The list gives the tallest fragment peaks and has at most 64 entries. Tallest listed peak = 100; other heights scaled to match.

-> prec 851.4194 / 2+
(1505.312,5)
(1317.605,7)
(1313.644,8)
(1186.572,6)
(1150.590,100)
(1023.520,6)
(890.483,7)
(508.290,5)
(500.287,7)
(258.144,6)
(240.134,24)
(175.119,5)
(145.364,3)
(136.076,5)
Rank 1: ASVMYPYYQVPVER
Confidence: 90%
Elemental formula: C79H116N18O22S
Explained intensity: 83%
Bond coverage: 6 of 13
Protein: Matrix metalloproteinase-2-like isoform X1 (LOC113504570, A0A7E5WPT6)
Location: 240-253
Taxon: Trichoplusia ni
Residues whose order the peaks leave open: A1-V3, P6-Y7, Y8-V10, P11-E13
Matched peaks: 136.076 [immonium Y]; 175.119 [y(1)]; 240.134 [b(3)-H2O]; 258.144 [b(3)]; 500.287 [y(4)]; 890.483 [y(7)]; 1150.590 [y(9)]; 1313.644 [y(10)]

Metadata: Species in the dataset: Spodoptera frugiperda and Trichoplusia ni. Experimental condition: strain: High Five; material: cells; extract: tryptic peptides, high pH reversed-phase prefractionated; method: MaxQuant Andromeda peak list, HCD FTMS. Protein cleavage by trypsin. Multiply charged fragments may be listed at their singly charged m/z, since the data were charge-deconvoluted.